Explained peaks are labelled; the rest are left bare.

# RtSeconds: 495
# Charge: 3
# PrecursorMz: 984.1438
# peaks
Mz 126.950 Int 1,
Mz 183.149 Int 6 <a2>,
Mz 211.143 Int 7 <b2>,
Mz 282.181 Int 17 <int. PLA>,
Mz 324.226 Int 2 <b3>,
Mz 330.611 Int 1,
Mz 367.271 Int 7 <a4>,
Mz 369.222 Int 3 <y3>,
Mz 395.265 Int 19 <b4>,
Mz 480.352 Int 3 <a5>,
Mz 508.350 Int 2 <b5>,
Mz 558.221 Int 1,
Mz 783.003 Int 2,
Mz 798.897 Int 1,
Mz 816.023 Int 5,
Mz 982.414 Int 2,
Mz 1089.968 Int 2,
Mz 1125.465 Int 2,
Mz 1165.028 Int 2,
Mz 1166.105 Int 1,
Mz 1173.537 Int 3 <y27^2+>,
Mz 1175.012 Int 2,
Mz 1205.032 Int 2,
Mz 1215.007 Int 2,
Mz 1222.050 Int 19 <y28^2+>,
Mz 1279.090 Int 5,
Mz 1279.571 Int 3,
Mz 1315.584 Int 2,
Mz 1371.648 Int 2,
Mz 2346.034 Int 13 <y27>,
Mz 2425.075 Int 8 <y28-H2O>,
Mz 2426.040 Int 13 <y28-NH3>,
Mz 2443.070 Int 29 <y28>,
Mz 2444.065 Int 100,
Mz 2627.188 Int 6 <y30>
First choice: LPLALPPASQGC(cam)SSGGGGGGSSAGGSGNSRPPR
Confidence: 60%

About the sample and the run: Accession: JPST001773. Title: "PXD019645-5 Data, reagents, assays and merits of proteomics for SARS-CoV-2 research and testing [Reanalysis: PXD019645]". The peptides result from digestion with trypsin. MS used: Orbitrap Fusion Lumos.